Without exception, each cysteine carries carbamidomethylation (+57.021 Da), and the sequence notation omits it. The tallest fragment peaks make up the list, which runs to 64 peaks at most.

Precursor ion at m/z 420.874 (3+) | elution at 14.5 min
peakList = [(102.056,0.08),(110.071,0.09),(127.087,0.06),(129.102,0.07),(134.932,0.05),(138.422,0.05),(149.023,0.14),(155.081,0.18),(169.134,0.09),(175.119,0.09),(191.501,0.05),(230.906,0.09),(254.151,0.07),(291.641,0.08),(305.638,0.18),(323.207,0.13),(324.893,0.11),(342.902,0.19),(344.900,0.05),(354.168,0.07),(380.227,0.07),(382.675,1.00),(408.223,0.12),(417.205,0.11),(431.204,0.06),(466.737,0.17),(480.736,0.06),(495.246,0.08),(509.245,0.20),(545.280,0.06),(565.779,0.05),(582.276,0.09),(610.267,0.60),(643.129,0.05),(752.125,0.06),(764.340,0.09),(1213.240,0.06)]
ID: DGRSGHPGPVGPAG
Confidence: very high
Other possibilities: none close
Molecular formula: C52H81N19O18
Calculated mass: 1259.6007 Da
Bonds covered: 7 of 13
Source protein: Collagen alpha-2(I) chain (Col1a2, P02466)
Position in protein: 1071-1084
Order taken from the database: D1-R3, S4-H6, P12-G14
Interpreted peaks: [(110.071, "H immonium"), (127.087, "PG-CO internal"), (155.081, "PG internal"), (254.151, "GPV internal"), (305.638, "b6++"), (354.168, "b7++"), (382.675, "b8++"), (408.223, "PGPVG internal"), (431.204, "b9++"), (466.737, "y11++"), (480.736, "b10++"), (509.245, "b11++"), (582.276, "a6+"), (610.267, "b6+"), (764.340, "b8+")]

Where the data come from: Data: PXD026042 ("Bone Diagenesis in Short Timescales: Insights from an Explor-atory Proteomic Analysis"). Taxonomy: Rattus rattus. Exploratory bottom-up proteomics of rat limb bones to see how post-mortem conditions affect bone protein decay over short forensic timescales. Whole carcasses and excised fleshed limbs were exposed on a plastic surface, and defleshed bones were buried in soil. Samples were retrieved at intervals over 28 weeks, with 0-week controls. The digest was prepared with trypsin. The instrument in this experiment was Q Exactive HF.